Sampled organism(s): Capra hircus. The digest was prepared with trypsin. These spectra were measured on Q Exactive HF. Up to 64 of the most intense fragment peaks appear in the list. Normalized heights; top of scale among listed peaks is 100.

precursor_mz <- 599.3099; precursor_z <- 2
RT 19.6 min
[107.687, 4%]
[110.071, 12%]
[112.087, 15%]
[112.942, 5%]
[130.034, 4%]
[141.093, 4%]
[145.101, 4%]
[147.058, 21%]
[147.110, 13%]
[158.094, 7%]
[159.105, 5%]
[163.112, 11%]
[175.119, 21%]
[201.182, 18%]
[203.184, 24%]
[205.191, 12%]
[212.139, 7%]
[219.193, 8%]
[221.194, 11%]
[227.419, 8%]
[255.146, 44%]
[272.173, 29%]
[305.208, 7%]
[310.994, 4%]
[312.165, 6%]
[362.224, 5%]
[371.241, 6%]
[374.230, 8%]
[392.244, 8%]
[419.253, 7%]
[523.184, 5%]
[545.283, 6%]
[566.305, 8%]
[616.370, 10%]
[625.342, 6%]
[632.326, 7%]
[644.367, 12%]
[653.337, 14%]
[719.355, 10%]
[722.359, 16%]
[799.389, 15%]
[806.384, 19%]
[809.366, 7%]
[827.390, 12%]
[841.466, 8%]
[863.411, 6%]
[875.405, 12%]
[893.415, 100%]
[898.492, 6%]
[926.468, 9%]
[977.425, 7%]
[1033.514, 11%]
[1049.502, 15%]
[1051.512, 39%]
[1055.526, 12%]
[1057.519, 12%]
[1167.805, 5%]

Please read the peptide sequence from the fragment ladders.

For the precursor at m/z 599.3099 in charge state 2+, the neutral mass is 1196.605 Da.

y ladder, read from the C-terminal end, beginning with water plus a proton (19.018):
y1 175.119: +156.101 = R
y2 272.173: +97.054 = P
y3 371.241: +99.068 = V
y 545.283: +174.042 = an unresolved gap
y 632.326: +87.043 = S
y 719.355: +87.029 = S
y 806.384: +87.029 = S
Between the last y ion and the whole peptide (MH+): 391.23 = S with the terminal +304.21

Starting from a proton (1.007), the b series reads from the N-terminus:
b1 392.244: +391.237 = S with the terminal +304.21
b3 566.305: +174.061 = maybe S + S
b4 653.337: +87.032 = S
b 827.390: +174.053 = maybe S + S
b 926.468: +99.078 = V
Step from the last b ion to MH+ less water: 253.13 = a gap that fits P + R (order open)

Result: [iTRAQ8plex]-SSSS[gap 174.053]VPR, incomplete where a mass is shown.

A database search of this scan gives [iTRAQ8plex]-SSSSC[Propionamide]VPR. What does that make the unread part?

174.053: C[Propionamide], 174.046 by calculation
Whole peptide: calculated 1196.613 Da, measured 1196.605.

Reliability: 0.90
Fragment matches: 255.146 y2-NH3, 272.173 y2, 175.119 y1, 806.384 y7, 112.087 imm(R-NH3), 799.389 a5, 653.337 b4, 827.390 b5, 719.355 y6, 926.468 b6, 392.244 b1, 566.305 b3, 158.094 y1-NH3, 632.326 y5, 809.366 b5-H2O, 371.241 y3, 545.283 y4